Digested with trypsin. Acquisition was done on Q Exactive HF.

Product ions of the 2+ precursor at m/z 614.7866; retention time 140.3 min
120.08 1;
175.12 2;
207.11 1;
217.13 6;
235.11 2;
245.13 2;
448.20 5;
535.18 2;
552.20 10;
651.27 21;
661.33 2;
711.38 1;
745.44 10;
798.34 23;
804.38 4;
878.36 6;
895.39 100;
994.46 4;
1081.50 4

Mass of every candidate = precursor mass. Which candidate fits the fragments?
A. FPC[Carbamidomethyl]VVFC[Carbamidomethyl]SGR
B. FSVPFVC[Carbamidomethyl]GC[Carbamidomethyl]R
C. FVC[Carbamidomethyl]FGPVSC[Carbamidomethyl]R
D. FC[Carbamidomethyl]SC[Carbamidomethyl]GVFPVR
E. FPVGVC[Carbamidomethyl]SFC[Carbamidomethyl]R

Option B, FSVPFVC[Carbamidomethyl]GC[Carbamidomethyl]R. Matched b and y ion counts: 3 for A, 9 for B, 2 for C, 2 for D and 3 for E.

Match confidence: 0.99
Peak assignments: y_1 175.12 | y_4 552.20 | y_5 651.27 | y_6 798.34 | y_7 895.39 | y_7++ 448.20 | y_8 994.46 | y_9 1081.50 | b_2 235.11 | y_4-NH3 535.18 | y_7-NH3 878.36 | a_2 207.11 | int(PF) 245.13 | Imm-F 120.08